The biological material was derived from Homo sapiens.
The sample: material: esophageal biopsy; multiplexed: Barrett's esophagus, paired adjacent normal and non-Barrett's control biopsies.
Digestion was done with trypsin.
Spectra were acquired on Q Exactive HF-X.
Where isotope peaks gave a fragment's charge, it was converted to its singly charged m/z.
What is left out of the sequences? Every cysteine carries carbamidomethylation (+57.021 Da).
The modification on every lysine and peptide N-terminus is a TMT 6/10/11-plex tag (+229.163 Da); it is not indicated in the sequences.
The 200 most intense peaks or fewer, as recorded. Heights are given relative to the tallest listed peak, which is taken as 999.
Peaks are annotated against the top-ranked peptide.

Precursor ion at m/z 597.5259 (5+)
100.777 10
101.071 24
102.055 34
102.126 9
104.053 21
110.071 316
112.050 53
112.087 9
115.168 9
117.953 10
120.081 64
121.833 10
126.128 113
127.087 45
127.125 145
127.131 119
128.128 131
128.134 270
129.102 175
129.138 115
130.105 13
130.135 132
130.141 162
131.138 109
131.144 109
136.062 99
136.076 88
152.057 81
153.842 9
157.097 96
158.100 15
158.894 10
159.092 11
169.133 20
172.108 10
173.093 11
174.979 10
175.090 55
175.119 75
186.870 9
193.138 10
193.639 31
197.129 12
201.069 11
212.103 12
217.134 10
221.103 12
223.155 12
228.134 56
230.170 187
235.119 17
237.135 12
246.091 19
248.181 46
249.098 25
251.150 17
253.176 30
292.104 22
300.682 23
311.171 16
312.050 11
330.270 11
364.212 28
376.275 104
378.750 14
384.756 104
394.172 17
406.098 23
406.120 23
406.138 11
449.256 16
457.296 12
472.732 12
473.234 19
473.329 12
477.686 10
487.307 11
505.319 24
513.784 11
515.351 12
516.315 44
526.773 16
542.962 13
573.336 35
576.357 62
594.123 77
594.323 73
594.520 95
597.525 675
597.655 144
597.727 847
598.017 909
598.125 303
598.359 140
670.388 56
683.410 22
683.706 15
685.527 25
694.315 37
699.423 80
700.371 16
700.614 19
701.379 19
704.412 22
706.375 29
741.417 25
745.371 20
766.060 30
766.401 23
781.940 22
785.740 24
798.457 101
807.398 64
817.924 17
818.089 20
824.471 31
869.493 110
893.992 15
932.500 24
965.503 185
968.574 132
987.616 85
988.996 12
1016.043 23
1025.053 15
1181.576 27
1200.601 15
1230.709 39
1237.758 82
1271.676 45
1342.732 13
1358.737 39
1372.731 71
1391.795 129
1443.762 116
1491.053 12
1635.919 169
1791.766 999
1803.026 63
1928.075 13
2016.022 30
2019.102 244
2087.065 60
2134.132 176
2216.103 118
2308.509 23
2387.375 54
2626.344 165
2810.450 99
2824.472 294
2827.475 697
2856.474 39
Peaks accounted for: 376.275 y1 +K, 384.756 y4 2+ +VHR, 1358.737 y9, 1803.026 y11 +SK, 2019.102 y13 +SE, 2134.132 y14 +D, 193.639 b1 2+ +R, 965.503 b6, 526.773 b7 2+ +S, 1181.576 b8 +E, 2016.022 b13, 2087.065 b14 +A, 2216.103 b15 +E, 818.089 b17 3+ +VH, 515.351 y2-NH3, 516.315 b2-NH3, 670.388 b4-NH3, 594.123 prec-NH3 5+, 597.525 prec 5+, 102.055 immonium E, 110.071 immonium H, 112.087 immonium R-NH3, 120.081 immonium F, 136.076 immonium Y, 230.170 whole tag, 126.128 reporter ion, 127.125 reporter ion, 127.131 reporter ion, 128.128 reporter ion, 128.134 reporter ion, 129.138 reporter ion, 130.135 reporter ion, 130.141 reporter ion, 131.138 reporter ion, 131.144 reporter ion, 594.323 prec-NH3 5+ 13C, 594.520 prec-NH3 5+ 13C2, 597.727 prec 5+ 13C
Hits:
  RFPGYDSESKEFNAEVHRK [firm]
Mods: only the fixed ones
Intensity explained: 42%
Bond coverage: 11 of 18
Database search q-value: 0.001
Source protein: Large ribosomal subunit protein uL18 (RPL5, P46777)
Position in protein: 179-197
Species: Homo sapiens
Neutral mass: 2982.593 Da
Order not fixed by the main ion series: F2-Y5, S9-K10, E11-N13, V16-H17